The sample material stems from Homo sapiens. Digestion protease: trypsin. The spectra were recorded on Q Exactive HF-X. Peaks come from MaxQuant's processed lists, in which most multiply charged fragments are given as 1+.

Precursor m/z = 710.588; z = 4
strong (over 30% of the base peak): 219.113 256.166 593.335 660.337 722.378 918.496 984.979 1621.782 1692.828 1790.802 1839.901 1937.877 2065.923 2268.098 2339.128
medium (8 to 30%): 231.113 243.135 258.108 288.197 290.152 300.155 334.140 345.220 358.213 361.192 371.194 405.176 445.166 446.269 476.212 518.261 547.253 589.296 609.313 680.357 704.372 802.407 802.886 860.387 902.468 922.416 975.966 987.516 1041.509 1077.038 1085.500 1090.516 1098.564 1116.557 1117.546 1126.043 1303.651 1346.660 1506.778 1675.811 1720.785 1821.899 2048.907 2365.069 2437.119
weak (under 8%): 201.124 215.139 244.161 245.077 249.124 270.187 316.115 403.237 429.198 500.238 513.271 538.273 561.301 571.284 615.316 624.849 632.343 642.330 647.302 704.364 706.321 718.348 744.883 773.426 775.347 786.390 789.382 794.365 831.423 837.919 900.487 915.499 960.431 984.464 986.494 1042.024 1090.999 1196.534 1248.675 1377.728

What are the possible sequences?
LAAFADALEFADEEK(+4)ES(ph)PVEFTGHK(+4) 99%

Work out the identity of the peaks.
internal-LE-CO at 215.139 | internal-AF at 219.113 | internal-FT-H2O at 231.113 | internal-LE at 243.135 | internal-DE at 245.077 | internal-FT at 249.124 | b3 at 256.166 | internal-ADA at 258.108 | y2-H2O at 270.187 | y2 at 288.197 | internal-AAF at 290.152 | internal-DAL at 300.155 | internal-ADE at 316.115 | internal-FAD at 334.140 | y3 at 345.220 | internal-ADAL at 371.194 | b4 at 403.237 | internal-AFAD at 405.176 | internal-DALE at 429.198 | y4 at 446.269 | a6 at 561.301 | b6-H2O at 571.284 | b6 at 589.296 | y5 at 593.335 | y11-H3PO4(2+) at 624.849 | a7 at 632.343 | b7-H2O at 642.330 | b7 at 660.337 | y6-H2O at 704.364 | p-NH3(4+) at 706.321 | y6 at 722.378 | b8 at 773.426 | y13-NH3(2+) at 794.365 | y13(2+) at 802.886 | y14(2+) at 860.387 | y8-H2O at 900.487 | b9 at 902.468 | y8 at 918.496 | y16-H2O(2+) at 960.431 | y17-H3PO4(2+) at 984.979 | y9-H3PO4 at 987.516 | y18-H3PO4(2+) at 1041.509 | y19-H3PO4(2+) at 1077.038 | y9 at 1085.500 | y18(2+) at 1090.516 | y10-H3PO4 at 1116.557 | y19(2+) at 1126.043 | y10-H2O at 1196.534 | y11-H3PO4 at 1248.675 | y11 at 1346.660 | y12-H3PO4 at 1377.728 | y13-H3PO4 at 1506.778 | y14-H3PO4 at 1621.782 | y15-H3PO4 at 1692.828 | y15 at 1790.802 | y16-H3PO4 at 1839.901 | y16 at 1937.877 | y17-H2O at 2048.907 | y20-H3PO4 at 2268.098 | y21-H3PO4 at 2339.128 | y21 at 2437.119